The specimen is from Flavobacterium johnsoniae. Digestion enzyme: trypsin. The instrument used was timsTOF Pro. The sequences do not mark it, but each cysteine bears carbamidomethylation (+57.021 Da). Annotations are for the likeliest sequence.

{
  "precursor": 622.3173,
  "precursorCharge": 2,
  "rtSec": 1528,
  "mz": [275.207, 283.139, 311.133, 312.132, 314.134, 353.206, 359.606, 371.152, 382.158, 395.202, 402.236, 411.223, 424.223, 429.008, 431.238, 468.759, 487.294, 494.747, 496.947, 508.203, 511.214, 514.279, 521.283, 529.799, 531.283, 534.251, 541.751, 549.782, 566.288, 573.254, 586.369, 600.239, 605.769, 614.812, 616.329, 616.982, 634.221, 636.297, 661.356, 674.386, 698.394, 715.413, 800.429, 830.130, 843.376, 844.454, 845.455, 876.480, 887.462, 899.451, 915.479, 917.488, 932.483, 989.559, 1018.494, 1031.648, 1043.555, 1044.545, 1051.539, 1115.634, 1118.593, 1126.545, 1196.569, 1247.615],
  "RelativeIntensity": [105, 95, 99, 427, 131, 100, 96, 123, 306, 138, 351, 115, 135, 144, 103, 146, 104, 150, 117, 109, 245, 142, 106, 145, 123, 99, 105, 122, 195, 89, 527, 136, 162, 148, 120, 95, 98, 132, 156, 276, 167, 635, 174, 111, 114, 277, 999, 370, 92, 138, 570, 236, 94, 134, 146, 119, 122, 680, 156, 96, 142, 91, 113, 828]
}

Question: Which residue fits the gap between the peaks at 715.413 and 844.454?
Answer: Observed difference: 129.041. Matching residue: glutamate (E). Residue mass: 129.043.

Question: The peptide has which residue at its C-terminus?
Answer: Arginine, R.

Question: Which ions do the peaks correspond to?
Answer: y5 586.369 | y6 +E 715.413 | y7 +E 844.454 | y9 +QA 1043.555 | b3-H2O 311.133 | b5-H2O 511.214

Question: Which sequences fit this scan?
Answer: EAQAEEALLNR - secure, 99%

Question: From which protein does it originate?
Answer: Ribosome-binding ATPase YchF (ychF, A5FH20), residues 155 to 165.

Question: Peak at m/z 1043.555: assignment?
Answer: For m/z 1043.555, the assignment is y9: the last 9 residues (QAEEALLNR), charge 1+.

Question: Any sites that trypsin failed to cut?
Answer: The peptide contains none.